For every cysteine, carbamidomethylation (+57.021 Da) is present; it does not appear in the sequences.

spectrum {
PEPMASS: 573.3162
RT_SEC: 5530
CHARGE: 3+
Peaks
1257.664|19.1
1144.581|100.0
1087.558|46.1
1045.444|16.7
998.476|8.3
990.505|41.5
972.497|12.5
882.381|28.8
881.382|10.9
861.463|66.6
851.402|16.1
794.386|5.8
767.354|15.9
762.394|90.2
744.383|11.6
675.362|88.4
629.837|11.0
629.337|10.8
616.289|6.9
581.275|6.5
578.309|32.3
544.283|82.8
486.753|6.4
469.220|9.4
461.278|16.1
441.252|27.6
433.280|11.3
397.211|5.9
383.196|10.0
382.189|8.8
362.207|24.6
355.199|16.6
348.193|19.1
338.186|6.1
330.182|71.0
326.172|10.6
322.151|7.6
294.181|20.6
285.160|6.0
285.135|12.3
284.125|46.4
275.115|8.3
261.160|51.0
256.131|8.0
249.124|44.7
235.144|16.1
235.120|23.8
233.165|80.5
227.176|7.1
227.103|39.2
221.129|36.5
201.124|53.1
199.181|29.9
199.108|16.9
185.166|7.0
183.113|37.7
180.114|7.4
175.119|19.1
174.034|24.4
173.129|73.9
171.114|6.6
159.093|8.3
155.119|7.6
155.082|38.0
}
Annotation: y2 +FK at 294.18 | y3 +F at 441.25 | y3++ at 221.13 | y4 +H at 578.31 | y5 +P at 675.36 | y5++ at 338.19 | y6 +S at 762.39 | y7 +V at 861.46 | y8 +E at 990.51 | y9 +P at 1087.56 | y9++ at 544.28 | y10 +G at 1144.58 | y11 +I at 1257.66 | y11++ at 629.34 | b2 +VT at 201.12 | b3 +F at 348.19 | b4 +L at 461.28 | y6-H2O at 744.38 | y8-H2O at 972.50 | y8-H2O++ at 486.75 | b2-H2O at 183.11 | b3-H2O at 330.18 | a2 at 173.13 | a4 at 433.28 | internal-GP at 155.08 | internal-IG at 171.11 | internal-PE-CO at 199.11 | internal-LI-CO at 199.18 | internal-PE at 227.10 | internal-LI at 227.18 | internal-FL-CO at 233.17 | internal-PH at 235.12 | internal-TF at 249.12 | internal-FL at 261.16 | internal-GPE at 284.13 | internal-HF at 285.14 | internal-SPH at 322.15 | internal-PEV at 326.17 | internal-TFL at 362.21 | internal-PHF at 382.19 | internal-GPEV at 383.20 | internal-IGPE at 397.21 | internal-SPHF at 469.22 | y11++ 13C at 629.84
Proposed peptides:
  VTFLIGPEVSPHFFK (99%)
Mods: none
Formula: C85H124N18O20
Calculated mass: 1716.9239 Da
Explained intensity: 86%
Cleavages seen: 12 of 14
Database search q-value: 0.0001
Protein: Uncharacterized protein (CHLRE_02g092350v5, A8I9D0)
Protein positions: 92-106
Organism: Chlamydomonas reinhardtii

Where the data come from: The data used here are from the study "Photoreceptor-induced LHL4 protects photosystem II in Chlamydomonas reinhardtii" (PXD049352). The sample was obtained from Chlamydomonas reinhardtii. Proteins were cut into peptides with trypsin. Tandem mass spectra were obtained on Orbitrap Exploris 480.